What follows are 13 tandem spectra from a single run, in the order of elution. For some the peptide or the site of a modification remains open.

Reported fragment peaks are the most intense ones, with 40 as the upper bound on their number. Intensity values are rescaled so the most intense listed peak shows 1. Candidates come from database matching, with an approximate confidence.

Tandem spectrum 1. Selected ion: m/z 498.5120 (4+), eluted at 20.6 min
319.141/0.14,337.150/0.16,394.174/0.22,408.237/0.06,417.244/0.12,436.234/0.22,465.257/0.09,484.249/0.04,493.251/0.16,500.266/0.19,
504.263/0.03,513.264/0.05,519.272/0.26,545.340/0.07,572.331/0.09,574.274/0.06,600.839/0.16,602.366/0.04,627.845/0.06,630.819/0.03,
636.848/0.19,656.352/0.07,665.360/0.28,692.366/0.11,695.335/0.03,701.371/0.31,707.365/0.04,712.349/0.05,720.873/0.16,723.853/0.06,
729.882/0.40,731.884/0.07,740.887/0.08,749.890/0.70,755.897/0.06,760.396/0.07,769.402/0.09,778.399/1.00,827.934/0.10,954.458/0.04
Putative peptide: no confident match

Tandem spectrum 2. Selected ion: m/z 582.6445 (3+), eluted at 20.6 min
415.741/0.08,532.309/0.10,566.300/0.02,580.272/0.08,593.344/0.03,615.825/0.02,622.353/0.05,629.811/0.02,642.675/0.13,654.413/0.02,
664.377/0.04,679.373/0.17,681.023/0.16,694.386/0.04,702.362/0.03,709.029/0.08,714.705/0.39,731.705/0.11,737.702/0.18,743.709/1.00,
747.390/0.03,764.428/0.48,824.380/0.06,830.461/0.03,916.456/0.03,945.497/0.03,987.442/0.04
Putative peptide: SMGINLK(cam)DARVEVEK
P(correct): 0.40
Runners-up: anything else (0.60)
Fragment assignments: 830.461 y_7 | 415.741 y_7++ | 945.497 y_8 | 622.353 y_10++ | 679.373 y_11++ | 764.428 y_13++ | 916.456 b_8

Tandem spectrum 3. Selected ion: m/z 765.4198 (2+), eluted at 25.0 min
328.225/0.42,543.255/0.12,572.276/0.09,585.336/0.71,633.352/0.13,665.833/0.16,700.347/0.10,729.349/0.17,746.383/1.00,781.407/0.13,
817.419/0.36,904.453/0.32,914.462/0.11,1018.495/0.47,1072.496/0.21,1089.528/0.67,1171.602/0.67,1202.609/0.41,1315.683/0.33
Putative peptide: TIILANSAPW(diox)INGK
P(correct): 0.85
Runners-up: anything else (0.15)
PTMs: dioxidation on W10; Precursor mass error: +0.1 ppm; Intensity explained: 68%; Cleavages seen: 7 of 13; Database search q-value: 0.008
Fragment assignments: 746.383 y_6 | 817.419 y_7 | 904.453 y_8 | 1018.495 y_9 | 1089.528 y_10 | 1202.609 y_11 | 1315.683 y_12 | 328.225 b_3 | 729.349 y_6-NH3 | 1072.496 y_10-NH3 | 543.255 int(PW(diox)IN)

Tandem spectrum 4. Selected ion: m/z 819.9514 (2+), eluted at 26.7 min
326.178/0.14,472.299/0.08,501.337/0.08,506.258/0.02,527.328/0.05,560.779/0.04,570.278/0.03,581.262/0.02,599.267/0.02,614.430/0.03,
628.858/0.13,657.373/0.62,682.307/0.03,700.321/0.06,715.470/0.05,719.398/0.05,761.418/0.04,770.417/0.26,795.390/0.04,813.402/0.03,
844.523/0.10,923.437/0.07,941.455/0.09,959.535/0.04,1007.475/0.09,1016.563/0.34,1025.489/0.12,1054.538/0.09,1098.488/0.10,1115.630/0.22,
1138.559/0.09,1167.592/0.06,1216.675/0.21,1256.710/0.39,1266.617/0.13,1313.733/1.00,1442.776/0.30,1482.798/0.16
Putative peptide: VPEPTVD(cam)ETIQILK
P(correct): 0.75
Runners-up: anything else (0.25)
Fragment assignments: 501.337 y_4 | 614.430 y_5 | 715.470 y_6 | 844.523 y_7 | 1016.563 y_8 | 1115.630 y_9 | 1216.675 y_10 | 1313.733 y_11 | 657.373 y_11++ | 1442.776 y_12 | 770.417 y_13++ | 795.390 b_7 | 1025.489 b_9 | 1138.559 b_10 | 1266.617 b_11 | 761.418 y_13-H2O++ | 506.258 b_5-H2O | 1007.475 b_9-H2O | 599.267 int(PTVD(cam)E)

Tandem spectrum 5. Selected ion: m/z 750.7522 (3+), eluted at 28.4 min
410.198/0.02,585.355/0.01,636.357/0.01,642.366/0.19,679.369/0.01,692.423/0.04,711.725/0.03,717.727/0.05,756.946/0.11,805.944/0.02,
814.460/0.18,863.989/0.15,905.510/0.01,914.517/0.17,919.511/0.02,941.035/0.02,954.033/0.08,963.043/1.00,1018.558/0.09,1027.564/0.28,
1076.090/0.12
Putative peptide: VPEPTVDETIQILK(cam)GLRER
P(correct): 0.50
Runners-up: VPEPTVDETIQILKGLRE(cam)R (0.15); anything else (0.35)
Fragment assignments (first sequence): 585.355 y_9++ | 692.423 y_11++ | 756.946 y_12++ | 814.460 y_13++ | 863.989 y_14++ | 914.517 y_15++ | 963.043 y_16++ | 642.366 y_16+++ | 1027.564 y_17++ | 1076.090 y_18++ | 717.727 y_18+++ | 805.944 y_13-NH3++ | 905.510 y_15-H2O++ | 954.033 y_16-H2O++ | 1018.558 y_17-H2O++

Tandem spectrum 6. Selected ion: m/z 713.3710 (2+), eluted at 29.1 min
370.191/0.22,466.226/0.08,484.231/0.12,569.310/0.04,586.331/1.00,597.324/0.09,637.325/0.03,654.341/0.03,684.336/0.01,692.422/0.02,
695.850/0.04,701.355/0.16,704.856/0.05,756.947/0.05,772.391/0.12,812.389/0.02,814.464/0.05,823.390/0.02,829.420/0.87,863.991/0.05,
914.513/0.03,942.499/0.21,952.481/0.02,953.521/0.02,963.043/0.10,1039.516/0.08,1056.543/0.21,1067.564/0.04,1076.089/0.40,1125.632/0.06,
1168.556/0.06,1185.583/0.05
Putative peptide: (fo)-VLENLGADPSNIR
P(correct): 0.90
PTMs: formylation on the N-terminus; Precursor mass error: +1.0 ppm; Intensity explained: 80%; Cleavages seen: 7 of 12; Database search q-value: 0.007
Fragment assignments: 586.331 y_5 | 701.355 y_6 | 772.391 y_7 | 829.420 y_8 | 942.499 y_9 | 1056.543 y_10 | 1185.583 y_11 | 370.191 b_3 | 484.231 b_4 | 597.324 b_5 | 654.341 b_6 | 569.310 y_5-NH3 | 684.336 y_6-NH3 | 812.389 y_8-NH3 | 1039.516 y_10-NH3 | 1168.556 y_11-NH3 | 466.226 b_4-H2O | 637.325 b_6-NH3 | 823.390 b_8-NH3 | 704.856 parent-NH3++

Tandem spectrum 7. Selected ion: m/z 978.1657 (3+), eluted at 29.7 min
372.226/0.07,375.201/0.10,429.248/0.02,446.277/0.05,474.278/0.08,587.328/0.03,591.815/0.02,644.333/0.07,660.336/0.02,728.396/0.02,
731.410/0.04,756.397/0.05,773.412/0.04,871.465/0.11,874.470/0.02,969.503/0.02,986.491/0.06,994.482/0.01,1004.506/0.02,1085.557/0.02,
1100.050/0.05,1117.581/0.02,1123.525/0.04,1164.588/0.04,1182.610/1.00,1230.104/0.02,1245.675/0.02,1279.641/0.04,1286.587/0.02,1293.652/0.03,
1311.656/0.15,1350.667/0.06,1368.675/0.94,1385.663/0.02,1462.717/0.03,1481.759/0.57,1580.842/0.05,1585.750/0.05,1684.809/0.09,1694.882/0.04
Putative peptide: KPTDIEFYEYVEAVKLTGDPYVPAGK with an M+3 precursor
P(correct): 0.90
PTMs: none; Intensity explained: 15%; Cleavages seen: 11 of 25
Fragment assignments: 372.226 y_4 | 731.410 y_7 | 1004.506 y_10 | 1117.581 y_11 | 1245.675 y_12 | 994.482 b_8 | 1123.525 b_9 | 1286.587 b_10 | 1385.663 b_11 | 1585.750 b_13 | 1684.809 b_14 | 1100.050 b_19++ | 1230.104 b_21++ | 1279.641 b_22++ | 986.491 y_10-H2O | 1293.652 y_23-NH3++

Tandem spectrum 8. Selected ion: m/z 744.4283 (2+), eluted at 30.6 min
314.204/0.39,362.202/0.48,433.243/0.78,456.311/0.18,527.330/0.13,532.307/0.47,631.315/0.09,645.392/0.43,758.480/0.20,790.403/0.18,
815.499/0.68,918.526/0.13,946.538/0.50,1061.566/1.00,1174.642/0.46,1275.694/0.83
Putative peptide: not identified

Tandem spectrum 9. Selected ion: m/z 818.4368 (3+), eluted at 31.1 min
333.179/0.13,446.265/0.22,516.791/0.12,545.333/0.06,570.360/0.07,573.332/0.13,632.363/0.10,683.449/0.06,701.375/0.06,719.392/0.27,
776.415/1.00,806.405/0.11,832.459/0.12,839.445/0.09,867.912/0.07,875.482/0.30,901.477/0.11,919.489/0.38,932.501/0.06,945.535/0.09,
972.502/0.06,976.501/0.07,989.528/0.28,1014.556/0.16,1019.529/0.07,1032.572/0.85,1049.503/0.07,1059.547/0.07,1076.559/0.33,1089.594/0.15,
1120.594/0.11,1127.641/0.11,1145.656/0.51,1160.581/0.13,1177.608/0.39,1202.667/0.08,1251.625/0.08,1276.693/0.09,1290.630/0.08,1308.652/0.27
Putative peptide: TVDFKNTLLIMTSNVGSSVIE(cam)K
P(correct): 0.60
Runners-up: TVDFKNTLLIMTSNVGSSVIEK(cam) (0.15); anything else (0.25)
Fragment assignments (first sequence): 333.179 y_2 | 446.265 y_3 | 545.333 y_4 | 632.363 y_5 | 719.392 y_6 | 776.415 y_7 | 875.482 y_8 | 989.528 y_9 | 1076.559 y_10 | 1177.608 y_11 | 1308.652 y_12 | 806.405 b_7 | 919.489 b_8 | 1032.572 b_9 | 516.791 b_9++ | 1145.656 b_10 | 573.332 b_10++ | 1276.693 b_11 | 839.445 b_15++ | 972.502 y_9-NH3 | 1160.581 y_11-NH3 | 1290.630 y_12-H2O | 901.477 b_8-H2O | 1014.556 b_9-H2O | 1127.641 b_10-H2O

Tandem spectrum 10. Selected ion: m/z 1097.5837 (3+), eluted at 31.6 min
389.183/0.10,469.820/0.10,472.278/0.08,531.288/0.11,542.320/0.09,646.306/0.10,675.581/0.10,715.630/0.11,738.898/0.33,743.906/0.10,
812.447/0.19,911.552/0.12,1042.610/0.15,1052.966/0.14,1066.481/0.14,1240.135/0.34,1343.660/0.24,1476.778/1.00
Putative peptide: VNDKLLEPYEIATVEVPEAHMGPVVELLGK with an M+1 precursor
P(correct): 0.60
Runners-up: anything else (0.40)
Fragment assignments: 911.552 y_9 | 1042.610 y_10 | 1476.778 y_14 | 738.898 y_14++ | 812.447 b_7 | 743.906 b_13++ | 542.320 y_5-NH3

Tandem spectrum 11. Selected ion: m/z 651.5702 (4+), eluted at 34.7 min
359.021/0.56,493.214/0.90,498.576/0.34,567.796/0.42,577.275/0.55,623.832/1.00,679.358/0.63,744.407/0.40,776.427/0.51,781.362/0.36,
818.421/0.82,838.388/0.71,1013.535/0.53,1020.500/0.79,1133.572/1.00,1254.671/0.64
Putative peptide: (cam)-AHPDVFNM(ox)MLQILEDGRLTDSK
P(correct): 0.15
Runners-up: AHPD(cam)VFNM(ox)MLQILEDGRLTDSK (0.10); AH(cam)PDVFNM(ox)MLQILEDGRLTDSK (0.05); anything else (0.70)
Fragment assignments (first sequence): 776.427 y_7 | 1020.500 y_9 | 1133.572 y_10 | 623.832 y_11++ | 744.407 y_13++ | 577.275 b_5 | 838.388 b_7 | 493.214 b_8++ | 679.358 y_12-NH3++

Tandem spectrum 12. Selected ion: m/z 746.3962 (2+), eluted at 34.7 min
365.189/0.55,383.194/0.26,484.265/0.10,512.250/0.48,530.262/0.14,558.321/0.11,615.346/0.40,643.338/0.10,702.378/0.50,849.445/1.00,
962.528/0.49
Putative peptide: NHLPLHHILPWD
P(correct): 0.50
Runners-up: anything else (0.50)
Fragment assignments: 530.262 y_4 | 643.338 y_5 | 365.189 b_3 | 849.445 b_7 | 962.528 b_8 | 512.250 y_4-H2O

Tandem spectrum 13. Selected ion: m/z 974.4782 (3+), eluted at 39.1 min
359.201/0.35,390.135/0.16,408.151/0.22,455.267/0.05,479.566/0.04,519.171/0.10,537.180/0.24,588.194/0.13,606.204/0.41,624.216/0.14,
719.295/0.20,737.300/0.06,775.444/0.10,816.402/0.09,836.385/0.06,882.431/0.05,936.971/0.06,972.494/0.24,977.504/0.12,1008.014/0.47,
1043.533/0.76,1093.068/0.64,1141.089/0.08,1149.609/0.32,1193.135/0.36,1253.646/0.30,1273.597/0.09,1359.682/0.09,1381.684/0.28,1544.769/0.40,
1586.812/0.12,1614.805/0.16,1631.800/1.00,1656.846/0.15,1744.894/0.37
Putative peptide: (fo)-YTDESLVAAAQLSYQYISDRFLPDK
P(correct): 0.85
Runners-up: anything else (0.15)
PTMs: formylation on the N-terminus; Precursor mass error: -0.1 ppm; Intensity explained: 80%; Cleavages seen: 13 of 24; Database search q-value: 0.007
Fragment assignments: 775.444 y_6 | 977.504 y_8 | 1253.646 y_10 | 1544.769 y_12 | 1631.800 y_13 | 816.402 y_13++ | 1744.894 y_14 | 936.971 y_15++ | 972.494 y_16++ | 1008.014 y_17++ | 1043.533 y_18++ | 1093.068 y_19++ | 1149.609 y_20++ | 1193.135 y_21++ | 537.180 b_4 | 624.216 b_5 | 737.300 b_6 | 1141.089 y_20-NH3++ | 390.135 b_3-H2O | 519.171 b_4-H2O | 606.204 b_5-H2O | 719.295 b_6-H2O | 1273.597 b_12-NH3

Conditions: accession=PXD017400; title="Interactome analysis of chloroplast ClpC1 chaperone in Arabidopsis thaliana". Origin (species): Arabidopsis thaliana. Recorded for this sample: material: rosette leaf, StrepTactin affinity eluate. Digest: trypsin. The experiment used Q Exactive as its mass spectrometer.